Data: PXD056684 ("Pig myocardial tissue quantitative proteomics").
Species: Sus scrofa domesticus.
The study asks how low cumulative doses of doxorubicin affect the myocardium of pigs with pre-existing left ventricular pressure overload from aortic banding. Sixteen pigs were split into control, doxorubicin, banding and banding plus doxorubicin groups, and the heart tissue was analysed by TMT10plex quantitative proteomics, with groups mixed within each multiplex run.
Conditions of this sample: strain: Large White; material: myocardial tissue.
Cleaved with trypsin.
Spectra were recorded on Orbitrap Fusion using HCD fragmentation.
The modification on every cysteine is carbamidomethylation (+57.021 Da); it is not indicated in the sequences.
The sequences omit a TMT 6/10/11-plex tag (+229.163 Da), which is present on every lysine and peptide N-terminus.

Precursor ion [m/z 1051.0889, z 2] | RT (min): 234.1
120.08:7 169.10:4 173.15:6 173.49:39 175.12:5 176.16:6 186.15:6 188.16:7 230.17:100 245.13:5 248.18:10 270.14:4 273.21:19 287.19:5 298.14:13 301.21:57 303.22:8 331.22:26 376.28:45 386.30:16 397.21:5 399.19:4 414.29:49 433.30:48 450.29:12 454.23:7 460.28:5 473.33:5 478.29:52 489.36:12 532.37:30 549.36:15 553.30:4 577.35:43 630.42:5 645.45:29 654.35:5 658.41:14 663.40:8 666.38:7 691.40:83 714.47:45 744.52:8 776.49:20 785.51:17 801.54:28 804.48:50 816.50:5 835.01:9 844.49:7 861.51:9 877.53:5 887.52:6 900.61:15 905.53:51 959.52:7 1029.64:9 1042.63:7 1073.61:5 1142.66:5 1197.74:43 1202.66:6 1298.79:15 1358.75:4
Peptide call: ALPFWN(deam)DEIAPQIK (99%)
Modifications: deamidation on N6
Calculated monoisotopic mass: 2100.1661 Da
Precursor error: -1.4 ppm
Intensity explained: 34%
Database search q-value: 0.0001
Order not shown by the fragments: P3-F4, D7-I9, P11-Q12
Assigned peaks:
- 120.08: imm. F
- 230.17: tag ion
- 273.21: a1
- 301.21: b1
- 376.28: y1
- 386.30: a2
- 414.29: b2
- 489.36: y2
- 630.42: a4
- 658.41: b4
- 714.47: y4
- 785.51: y5
- 816.50: a5
- 844.49: b5
- 959.52: b6
- 1142.66: y8